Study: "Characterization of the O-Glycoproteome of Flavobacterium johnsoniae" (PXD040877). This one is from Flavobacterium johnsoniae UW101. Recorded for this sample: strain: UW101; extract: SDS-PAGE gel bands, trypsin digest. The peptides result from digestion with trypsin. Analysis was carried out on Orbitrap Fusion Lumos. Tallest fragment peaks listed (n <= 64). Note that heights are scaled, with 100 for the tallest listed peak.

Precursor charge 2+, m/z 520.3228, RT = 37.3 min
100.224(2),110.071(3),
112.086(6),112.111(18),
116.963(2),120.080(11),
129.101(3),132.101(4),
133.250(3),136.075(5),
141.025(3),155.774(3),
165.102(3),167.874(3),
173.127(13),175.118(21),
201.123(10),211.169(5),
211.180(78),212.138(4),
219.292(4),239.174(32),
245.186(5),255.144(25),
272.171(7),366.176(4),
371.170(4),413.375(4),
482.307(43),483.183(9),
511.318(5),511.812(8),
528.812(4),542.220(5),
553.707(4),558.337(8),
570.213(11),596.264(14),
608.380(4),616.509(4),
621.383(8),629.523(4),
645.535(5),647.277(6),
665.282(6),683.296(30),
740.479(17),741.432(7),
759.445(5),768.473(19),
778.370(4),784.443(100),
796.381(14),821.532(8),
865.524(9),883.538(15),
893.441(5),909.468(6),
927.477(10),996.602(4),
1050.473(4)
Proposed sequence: [Delta:H(2)C(2)]-VIYRPIPR
ID confidence: 80%
Precursor neutral mass: 1038.631 Da
Assignments:
100.224(2) ?,110.071(3) ?,
112.086(6) immonium R-17,112.111(18) ?,
116.963(2) ?,120.080(11) ?,
129.101(3) ?,132.101(4) ?,
133.250(3) ?,136.075(5) immonium Y,
141.025(3) ?,155.774(3) ?,
165.102(3) ?,167.874(3) ?,
173.127(13) ?,175.118(21) y(1),
201.123(10) ?,211.169(5) ?,
211.180(78) a(2),212.138(4) ?,
219.292(4) ?,239.174(32) b(2),
245.186(5) ?,255.144(25) y(2)-17,
272.171(7) y(2),366.176(4) ?,
371.170(4) ?,413.375(4) ?,
482.307(43) y(4),483.183(9) ?,
511.318(5) precursor-18(2+),511.812(8) precursor-17(2+),
528.812(4) ?,542.220(5) ?,
553.707(4) ?,558.337(8) b(4),
570.213(11) ?,596.264(14) ?,
608.380(4) ?,616.509(4) ?,
621.383(8) y(5)-17,629.523(4) ?,
645.535(5) ?,647.277(6) ?,
665.282(6) ?,683.296(30) ?,
740.479(17) a(6),741.432(7) ?,
759.445(5) ?,768.473(19) b(6),
778.370(4) ?,784.443(100) y(6)-17,
796.381(14) ?,821.532(8) ?,
865.524(9) b(7),883.538(15) ?,
893.441(5) ?,909.468(6) ?,
927.477(10) ?,996.602(4) ?,
1050.473(4) ?